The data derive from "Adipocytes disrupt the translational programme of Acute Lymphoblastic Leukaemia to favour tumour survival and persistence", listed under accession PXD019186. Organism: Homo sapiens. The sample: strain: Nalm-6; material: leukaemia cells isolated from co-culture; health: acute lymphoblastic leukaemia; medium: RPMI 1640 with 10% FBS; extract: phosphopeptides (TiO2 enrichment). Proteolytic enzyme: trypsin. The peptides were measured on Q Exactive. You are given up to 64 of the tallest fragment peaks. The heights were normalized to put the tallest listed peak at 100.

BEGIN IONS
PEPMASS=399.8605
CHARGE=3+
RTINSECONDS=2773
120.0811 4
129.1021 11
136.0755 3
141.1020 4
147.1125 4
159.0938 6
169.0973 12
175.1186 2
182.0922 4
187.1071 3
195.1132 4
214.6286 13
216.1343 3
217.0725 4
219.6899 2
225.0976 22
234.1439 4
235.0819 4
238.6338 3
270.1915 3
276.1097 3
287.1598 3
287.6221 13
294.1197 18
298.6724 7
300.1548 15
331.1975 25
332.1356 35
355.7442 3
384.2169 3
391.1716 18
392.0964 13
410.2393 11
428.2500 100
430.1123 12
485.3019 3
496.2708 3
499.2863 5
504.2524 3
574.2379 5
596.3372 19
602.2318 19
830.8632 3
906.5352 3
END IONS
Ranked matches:
1) INLSAPIM(ox)S(ph)R (prob. 0.60)
2) other (prob. 0.40)
Measured neutral mass: 1196.560 Da
Fragment assignments:
y1: 175.1186
y3-H3PO4: 391.1716
b4-H2O: 410.2393
b4: 428.2500
b5: 499.2863
b6: 596.3372
y4: 602.2318